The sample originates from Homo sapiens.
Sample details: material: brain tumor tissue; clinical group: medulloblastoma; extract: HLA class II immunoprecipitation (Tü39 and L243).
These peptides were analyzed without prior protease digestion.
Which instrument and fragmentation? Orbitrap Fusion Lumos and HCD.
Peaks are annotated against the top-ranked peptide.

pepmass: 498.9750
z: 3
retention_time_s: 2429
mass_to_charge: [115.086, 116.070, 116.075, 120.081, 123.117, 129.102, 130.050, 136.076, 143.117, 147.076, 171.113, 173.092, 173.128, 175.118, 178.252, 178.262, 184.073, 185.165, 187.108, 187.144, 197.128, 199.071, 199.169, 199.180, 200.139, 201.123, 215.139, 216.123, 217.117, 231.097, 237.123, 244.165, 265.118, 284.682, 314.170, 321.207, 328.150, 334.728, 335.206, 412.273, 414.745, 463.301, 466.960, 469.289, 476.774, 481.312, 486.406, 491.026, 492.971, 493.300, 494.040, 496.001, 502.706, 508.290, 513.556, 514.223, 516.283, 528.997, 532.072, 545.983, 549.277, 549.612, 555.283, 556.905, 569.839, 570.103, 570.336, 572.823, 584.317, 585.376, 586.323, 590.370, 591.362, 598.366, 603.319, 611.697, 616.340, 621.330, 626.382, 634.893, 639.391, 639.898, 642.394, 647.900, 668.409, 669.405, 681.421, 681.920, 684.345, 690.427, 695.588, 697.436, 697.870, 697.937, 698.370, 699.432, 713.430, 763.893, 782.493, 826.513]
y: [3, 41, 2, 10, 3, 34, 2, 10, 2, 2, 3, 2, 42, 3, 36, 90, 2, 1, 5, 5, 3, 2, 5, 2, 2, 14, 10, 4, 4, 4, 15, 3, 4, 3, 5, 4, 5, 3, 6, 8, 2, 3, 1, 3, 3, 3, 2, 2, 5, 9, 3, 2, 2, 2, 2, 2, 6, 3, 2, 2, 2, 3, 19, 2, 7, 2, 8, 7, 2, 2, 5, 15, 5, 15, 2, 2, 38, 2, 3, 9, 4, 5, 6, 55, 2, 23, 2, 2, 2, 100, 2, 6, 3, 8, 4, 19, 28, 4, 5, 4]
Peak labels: y1 at 116.070 | a2 at 173.128 | b2 at 201.123 | y2 at 244.165 | int IAE at 314.170 | b6(2+) at 335.206 | int LRQA at 469.289 | precursor-H2O(3+) at 492.971 | precursor-NH3(3+) at 493.300 | b10(2+) at 569.839 | b10(2+) M+1 at 570.336 | y10(2+) at 591.362 | b5 at 598.366 | b11(2+) at 626.382 | y11-NH3(2+) at 639.391 | y11-NH3(2+) M+1 at 639.898 | y5 at 642.394 | y11(2+) at 647.900 | b6 at 669.405 | b12-H2O(2+) at 681.421 | b12-NH3(2+) at 681.920 | b12(2+) at 690.427 | y12(2+) at 697.436 | y12(2+) M+1 at 697.937 | y6 at 713.430 | b7 at 782.493 | y7 at 826.513
Potential peptides: {"TVLRQAIAERIKP": 0.99}
Mass error: -0.7 ppm; Explained intensity: 47%; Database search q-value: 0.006; Taxon: Homo sapiens; Order taken from the database: R4-Q5, E9-R10